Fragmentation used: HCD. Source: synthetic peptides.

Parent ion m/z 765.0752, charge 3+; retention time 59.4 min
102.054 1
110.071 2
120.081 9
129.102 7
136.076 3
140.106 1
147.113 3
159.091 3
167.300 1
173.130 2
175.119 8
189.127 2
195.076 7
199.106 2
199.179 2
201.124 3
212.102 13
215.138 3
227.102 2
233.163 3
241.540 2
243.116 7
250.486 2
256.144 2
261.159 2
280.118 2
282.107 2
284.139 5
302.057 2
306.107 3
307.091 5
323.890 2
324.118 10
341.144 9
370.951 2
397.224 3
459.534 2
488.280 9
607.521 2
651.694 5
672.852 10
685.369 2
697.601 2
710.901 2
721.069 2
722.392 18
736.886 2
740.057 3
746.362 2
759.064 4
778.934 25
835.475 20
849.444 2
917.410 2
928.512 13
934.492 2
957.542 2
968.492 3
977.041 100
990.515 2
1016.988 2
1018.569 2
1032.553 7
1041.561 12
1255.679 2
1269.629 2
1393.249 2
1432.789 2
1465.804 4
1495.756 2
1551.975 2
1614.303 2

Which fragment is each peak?
102.05 (immonium E); 159.09 (immonium W); 175.12 (y1); 195.08 (b2-NH3); 199.11 (internal PE-CO); 212.10 (b2); 227.10 (internal PE); 256.14 (internal PW-CO); 284.14 (internal PW); 324.12 (b3-NH3); 341.14 (b3); 397.22 (internal PWL); 488.28 (y4); 651.69 (y16(3+)); 672.85 (y11(2+)); 722.39 (y12(2+)); 759.06 (precursor-H2O(3+)); 778.93 (y13(2+)); 835.48 (y14(2+)); 928.51 (y15(2+)); 977.04 (y16(2+)); 1032.55 (y17-H2O(2+)); 1041.56 (y17(2+))

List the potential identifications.
NPEPWLLVALRIQC[Carbamidomethyl]DALER, confident